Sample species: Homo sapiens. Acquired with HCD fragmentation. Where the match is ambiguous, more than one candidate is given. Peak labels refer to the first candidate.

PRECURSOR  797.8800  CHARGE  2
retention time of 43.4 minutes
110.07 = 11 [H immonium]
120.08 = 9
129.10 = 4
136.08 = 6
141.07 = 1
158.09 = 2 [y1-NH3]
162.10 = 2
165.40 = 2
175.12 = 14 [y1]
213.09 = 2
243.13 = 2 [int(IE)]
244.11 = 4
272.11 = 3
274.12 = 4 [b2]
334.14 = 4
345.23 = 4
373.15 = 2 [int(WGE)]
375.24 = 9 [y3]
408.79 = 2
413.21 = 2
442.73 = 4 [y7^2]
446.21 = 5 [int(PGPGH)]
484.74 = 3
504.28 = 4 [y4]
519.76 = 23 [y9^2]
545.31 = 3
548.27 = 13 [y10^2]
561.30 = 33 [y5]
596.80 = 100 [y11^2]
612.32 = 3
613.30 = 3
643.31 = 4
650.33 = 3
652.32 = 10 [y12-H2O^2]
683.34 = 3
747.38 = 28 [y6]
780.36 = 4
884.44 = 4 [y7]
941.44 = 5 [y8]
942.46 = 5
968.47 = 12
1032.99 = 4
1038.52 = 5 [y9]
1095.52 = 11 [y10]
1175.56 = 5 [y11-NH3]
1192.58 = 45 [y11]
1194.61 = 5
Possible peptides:
#1 C(+57.02)IEPGPGHWGELSR (0.99)
PTMs: carbamidomethylation on C1 | Monoisotopic mass: 1593.7358 Da | Precursor error: +6.0 ppm | Share of listed intensity explained: 78% | Bond coverage: 11 of 13